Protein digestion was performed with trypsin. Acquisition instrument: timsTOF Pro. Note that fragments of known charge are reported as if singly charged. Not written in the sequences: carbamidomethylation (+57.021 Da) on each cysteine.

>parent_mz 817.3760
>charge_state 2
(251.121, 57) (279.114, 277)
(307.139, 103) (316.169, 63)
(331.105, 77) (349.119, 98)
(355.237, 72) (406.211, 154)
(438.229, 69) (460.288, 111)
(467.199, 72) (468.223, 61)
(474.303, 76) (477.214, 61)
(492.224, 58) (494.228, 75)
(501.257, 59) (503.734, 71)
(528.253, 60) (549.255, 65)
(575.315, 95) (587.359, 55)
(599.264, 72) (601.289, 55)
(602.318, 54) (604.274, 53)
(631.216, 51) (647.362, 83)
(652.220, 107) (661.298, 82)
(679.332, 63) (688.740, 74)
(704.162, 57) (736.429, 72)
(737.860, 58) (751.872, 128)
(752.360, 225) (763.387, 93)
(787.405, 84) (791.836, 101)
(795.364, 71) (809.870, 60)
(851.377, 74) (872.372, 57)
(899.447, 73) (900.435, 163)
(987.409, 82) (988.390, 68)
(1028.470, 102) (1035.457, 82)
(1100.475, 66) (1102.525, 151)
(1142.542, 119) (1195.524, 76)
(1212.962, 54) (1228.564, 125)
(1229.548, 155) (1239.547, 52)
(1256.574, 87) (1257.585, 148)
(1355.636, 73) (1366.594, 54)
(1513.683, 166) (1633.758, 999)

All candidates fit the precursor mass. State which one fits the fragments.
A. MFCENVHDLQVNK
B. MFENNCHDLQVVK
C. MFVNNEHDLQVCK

Answer: C

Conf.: 99%
Marked peaks: a2 at 251.121 | b2 at 279.114 | y2 at 307.139 | y3 at 406.211 | b4 at 492.224 | y5 at 647.362 | b7 at 872.372 | y7 at 899.447 | b8 at 987.409 | y8 at 1028.470 | b9 at 1100.475 | y9 at 1142.542 | b10 at 1228.564 | y10-NH3 at 1239.547 | y10 at 1256.574 | y11 at 1355.636